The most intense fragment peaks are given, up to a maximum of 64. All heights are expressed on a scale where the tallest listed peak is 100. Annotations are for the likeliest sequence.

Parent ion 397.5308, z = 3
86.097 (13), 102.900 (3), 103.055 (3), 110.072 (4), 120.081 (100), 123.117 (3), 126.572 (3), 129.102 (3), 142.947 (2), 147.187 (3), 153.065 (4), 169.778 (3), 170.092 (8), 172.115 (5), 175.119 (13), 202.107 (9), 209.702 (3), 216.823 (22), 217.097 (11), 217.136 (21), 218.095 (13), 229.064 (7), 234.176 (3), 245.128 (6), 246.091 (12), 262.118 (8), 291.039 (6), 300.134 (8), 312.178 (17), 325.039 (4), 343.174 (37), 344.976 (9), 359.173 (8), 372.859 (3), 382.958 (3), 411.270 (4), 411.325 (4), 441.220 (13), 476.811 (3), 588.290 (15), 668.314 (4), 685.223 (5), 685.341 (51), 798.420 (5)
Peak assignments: Imm-L/I at 86.097, Imm-H at 110.072, Imm-F at 120.081, y1 at 175.119, internal-NM-28 at 218.095, internal-PF at 245.128, internal-NM at 246.091, b2 at 262.118, y2 at 312.178, y5(2+) at 343.174, internal-NMI at 359.173, y3 at 441.220, y4 at 588.290, y5-17 at 668.314, y5 at 685.341, y6 at 798.420
Peptide call: FNMIPFEHR, 0.99
Monoisotopic mass: 1189.5702 Da
Precursor error: +0.3 ppm
Explained intensity: 66%
Cleavages seen: 7 of 8
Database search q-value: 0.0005
Source protein: Rho GTPase-activating protein 10 (Arhgap10, Q6Y5D8)
Taxon: Mus musculus
Neutral mass: 1189.571 Da

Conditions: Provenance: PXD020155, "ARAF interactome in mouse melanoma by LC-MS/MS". Origin (species): Mus musculus. Sample conditions: strain: NRAS-mutated mouse melanoma cells; material: cultured melanoma cells; medium: HAM F-12 with 10% fetal bovine serum; extract: anti-ARAF immunoprecipitation, on-bead tryptic digest. Protein cleavage by trypsin. The peptide ions were fragmented by HCD; the mass spectrometer was Q Exactive HF-X.